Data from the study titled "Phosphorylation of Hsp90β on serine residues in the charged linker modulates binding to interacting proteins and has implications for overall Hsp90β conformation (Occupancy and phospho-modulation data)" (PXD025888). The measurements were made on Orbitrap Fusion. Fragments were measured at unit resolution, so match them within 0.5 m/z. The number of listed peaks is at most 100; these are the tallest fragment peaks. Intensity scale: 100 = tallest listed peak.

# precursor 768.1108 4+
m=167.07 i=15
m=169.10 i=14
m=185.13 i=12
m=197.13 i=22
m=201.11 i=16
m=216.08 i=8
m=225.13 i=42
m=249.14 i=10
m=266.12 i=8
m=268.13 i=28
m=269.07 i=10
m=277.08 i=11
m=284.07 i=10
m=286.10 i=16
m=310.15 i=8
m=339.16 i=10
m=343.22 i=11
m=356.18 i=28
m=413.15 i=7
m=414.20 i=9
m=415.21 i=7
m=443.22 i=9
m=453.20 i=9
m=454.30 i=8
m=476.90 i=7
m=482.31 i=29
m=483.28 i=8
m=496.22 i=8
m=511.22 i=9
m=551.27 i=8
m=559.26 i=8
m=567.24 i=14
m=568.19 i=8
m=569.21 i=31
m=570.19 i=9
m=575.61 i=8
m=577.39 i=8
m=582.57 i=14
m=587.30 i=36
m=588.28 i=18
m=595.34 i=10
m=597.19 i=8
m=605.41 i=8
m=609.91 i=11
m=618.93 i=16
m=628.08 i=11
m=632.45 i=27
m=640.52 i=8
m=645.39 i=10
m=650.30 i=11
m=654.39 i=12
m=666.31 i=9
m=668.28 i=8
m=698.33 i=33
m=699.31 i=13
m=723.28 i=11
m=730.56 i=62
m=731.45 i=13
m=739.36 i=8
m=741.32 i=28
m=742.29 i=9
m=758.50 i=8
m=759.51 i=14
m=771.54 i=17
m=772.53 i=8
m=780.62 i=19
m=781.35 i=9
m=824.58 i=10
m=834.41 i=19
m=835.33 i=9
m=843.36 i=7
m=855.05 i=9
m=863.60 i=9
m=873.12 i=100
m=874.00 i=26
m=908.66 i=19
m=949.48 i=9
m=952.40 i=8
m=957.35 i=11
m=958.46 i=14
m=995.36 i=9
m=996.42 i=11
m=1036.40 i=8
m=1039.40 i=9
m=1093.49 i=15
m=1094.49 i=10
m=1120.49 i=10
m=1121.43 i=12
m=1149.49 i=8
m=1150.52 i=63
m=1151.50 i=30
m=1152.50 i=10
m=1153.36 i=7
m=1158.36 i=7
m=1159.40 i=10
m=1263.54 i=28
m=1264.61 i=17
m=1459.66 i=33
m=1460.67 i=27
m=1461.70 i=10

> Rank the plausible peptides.
#1 SHMSGSPGPGGSNTAPSTPVIGGSDK(+8)PGMEEK(+8) (0.99)

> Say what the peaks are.
873.12 y17^2+, 1150.52 y11, 730.56 y14^2+, 225.13 b2, 587.30 b6, 698.33 y6, 1459.66 y14, 569.21 b6-18, 1151.50 y11 13C, 741.32 b8, 1263.54 y12 or b28^2+, 356.18 b3, 632.45 y12^2+, 1460.67 y14 13C, 197.13 a2, 908.66 y18^2+, 834.41 y7, 588.28 b6 13C, 1093.49 y10, 582.57 y17^3+, 699.31 y6 13C, 723.28 b8-18, 1094.49 y10 13C, 824.58 y16^2+, 284.07 y2, 742.29 b8 13C, 570.19 b6-18 13C, 443.22 b4, 666.31 b7-18, 1039.40 b12, 835.33 y7 13C, 949.48 y8, 952.40 b11, 266.12 y2-18, 559.26 a6, 1036.40 y9, 577.39 b13^2+, 413.15 y3, 476.90 b11^2+

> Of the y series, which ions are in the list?
y2, y3, y6, y7, y8, y9, y10, y11, y12, y14, y16, y17 and y18.

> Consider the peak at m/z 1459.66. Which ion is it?
Assignment for m/z 1459.66: y14, i.e. the last 14 residues (PVIGGSDKPGMEEK), charge 1+.

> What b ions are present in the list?
b2, b3, b4, b6, b8, b11, b12 and b13.

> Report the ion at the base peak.
The ion observed at m/z 873.12 is y17^2+. It represents the last 17 residues (PSTPVIGGSDKPGMEEK), charge 2+.